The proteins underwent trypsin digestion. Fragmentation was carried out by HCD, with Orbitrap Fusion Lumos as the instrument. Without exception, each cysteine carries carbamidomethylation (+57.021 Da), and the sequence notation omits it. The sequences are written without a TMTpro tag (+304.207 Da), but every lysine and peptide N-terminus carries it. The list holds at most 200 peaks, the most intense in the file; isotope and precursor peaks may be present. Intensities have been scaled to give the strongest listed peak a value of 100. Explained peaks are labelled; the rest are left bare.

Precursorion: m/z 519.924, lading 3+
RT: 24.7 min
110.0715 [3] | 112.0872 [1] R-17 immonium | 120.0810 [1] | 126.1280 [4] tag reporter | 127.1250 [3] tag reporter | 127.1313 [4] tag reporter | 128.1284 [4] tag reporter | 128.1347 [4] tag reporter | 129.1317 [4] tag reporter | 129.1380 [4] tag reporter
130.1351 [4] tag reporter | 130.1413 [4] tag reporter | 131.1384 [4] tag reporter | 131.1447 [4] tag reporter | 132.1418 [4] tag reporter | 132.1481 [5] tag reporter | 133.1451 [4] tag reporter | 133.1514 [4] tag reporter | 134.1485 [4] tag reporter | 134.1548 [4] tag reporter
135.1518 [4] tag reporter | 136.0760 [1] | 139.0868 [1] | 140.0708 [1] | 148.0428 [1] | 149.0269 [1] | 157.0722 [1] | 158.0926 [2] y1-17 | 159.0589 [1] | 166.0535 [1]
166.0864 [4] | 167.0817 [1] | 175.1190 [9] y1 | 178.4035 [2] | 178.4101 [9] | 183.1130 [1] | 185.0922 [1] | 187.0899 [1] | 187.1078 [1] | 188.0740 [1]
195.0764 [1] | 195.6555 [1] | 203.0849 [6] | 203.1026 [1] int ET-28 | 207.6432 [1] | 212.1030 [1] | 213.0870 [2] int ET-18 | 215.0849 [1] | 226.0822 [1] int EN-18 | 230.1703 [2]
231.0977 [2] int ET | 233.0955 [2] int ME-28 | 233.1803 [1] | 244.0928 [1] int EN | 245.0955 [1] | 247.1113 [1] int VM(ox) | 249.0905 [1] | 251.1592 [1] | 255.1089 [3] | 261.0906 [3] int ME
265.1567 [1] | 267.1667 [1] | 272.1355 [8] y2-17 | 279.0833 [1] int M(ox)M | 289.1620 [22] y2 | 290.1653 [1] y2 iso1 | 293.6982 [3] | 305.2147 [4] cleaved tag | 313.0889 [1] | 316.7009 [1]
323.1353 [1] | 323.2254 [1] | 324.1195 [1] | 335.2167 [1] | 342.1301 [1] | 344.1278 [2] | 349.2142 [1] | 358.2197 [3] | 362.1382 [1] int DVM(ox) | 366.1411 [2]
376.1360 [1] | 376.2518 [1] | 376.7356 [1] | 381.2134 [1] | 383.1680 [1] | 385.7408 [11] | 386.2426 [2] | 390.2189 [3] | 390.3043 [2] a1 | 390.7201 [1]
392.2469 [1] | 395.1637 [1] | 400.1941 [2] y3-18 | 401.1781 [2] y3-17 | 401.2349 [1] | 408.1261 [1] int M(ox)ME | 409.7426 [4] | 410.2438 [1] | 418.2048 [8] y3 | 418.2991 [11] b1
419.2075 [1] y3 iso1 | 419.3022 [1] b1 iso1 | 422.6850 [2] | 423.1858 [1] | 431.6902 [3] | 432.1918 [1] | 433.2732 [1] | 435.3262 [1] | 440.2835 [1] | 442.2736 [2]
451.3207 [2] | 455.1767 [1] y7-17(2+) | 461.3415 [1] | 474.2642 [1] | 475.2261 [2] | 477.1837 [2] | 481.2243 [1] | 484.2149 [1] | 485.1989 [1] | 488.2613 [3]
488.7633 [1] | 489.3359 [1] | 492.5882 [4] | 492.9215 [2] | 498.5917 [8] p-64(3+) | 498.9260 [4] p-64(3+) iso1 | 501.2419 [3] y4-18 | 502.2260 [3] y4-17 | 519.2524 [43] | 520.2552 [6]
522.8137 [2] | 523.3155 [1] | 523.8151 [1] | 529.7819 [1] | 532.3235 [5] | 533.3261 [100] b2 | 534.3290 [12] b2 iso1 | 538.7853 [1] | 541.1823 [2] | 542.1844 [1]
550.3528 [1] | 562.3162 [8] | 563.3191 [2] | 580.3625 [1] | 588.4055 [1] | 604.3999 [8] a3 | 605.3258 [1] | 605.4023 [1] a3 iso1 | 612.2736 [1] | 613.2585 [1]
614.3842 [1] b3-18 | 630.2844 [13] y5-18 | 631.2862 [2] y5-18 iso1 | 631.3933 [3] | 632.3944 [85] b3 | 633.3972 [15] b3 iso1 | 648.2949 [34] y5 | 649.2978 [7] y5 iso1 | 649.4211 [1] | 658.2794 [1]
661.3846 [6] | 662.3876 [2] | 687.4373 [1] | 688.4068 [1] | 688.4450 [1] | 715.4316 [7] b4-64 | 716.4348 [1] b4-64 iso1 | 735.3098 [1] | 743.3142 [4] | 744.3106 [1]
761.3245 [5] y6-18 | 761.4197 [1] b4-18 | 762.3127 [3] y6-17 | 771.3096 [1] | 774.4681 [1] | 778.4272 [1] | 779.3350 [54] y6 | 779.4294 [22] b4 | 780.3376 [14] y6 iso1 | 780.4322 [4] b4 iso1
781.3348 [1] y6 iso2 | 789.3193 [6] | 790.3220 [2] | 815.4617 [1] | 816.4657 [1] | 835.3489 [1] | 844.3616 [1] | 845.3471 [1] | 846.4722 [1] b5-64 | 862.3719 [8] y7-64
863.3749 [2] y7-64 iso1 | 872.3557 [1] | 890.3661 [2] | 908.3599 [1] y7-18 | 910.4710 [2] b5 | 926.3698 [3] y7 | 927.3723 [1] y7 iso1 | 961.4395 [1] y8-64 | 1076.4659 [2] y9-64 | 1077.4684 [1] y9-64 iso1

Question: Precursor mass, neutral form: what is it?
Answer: (m/z − 1.00728) × 3 = 1556.750 Da.

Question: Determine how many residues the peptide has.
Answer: Length: 10 residues.

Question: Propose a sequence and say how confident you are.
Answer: LDVM(ox)METENR
Assignment confidence: 99%

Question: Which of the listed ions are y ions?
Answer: y1, y2, y3, y5, y6 and y7.

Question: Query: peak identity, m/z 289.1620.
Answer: Ion: y2. m/z: 289.1620. Corresponds to the last 2 residues (NR), charge 1+.

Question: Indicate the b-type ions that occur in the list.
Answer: b1, b2, b3, b4 and b5.

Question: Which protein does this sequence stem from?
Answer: Lysosomal alpha-glucosidase (GAA, P10253), residues 169 to 178.